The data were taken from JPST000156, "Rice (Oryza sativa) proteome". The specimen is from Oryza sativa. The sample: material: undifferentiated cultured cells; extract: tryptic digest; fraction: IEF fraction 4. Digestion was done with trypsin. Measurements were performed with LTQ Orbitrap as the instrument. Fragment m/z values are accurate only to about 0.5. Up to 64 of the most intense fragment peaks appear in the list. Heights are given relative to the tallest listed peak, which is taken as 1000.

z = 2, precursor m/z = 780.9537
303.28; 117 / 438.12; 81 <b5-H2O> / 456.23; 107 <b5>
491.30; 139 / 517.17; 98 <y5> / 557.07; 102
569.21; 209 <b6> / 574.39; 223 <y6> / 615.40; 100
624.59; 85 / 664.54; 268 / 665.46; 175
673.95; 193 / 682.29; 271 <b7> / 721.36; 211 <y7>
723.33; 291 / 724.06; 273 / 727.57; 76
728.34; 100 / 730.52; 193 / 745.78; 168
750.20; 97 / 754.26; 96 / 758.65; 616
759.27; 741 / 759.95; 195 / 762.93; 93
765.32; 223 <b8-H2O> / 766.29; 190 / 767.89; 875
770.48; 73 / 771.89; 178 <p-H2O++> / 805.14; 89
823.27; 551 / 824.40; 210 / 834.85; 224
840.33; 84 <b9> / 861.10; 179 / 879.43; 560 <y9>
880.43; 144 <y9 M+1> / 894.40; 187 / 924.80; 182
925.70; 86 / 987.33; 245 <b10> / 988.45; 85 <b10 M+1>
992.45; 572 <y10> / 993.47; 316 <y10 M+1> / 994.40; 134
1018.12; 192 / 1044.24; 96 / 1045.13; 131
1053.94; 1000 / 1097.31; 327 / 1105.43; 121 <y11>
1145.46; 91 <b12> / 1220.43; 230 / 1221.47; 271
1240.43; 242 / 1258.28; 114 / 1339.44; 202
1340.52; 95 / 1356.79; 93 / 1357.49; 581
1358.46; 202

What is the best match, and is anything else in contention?
ALGVDILTGFGTIVGK 0.99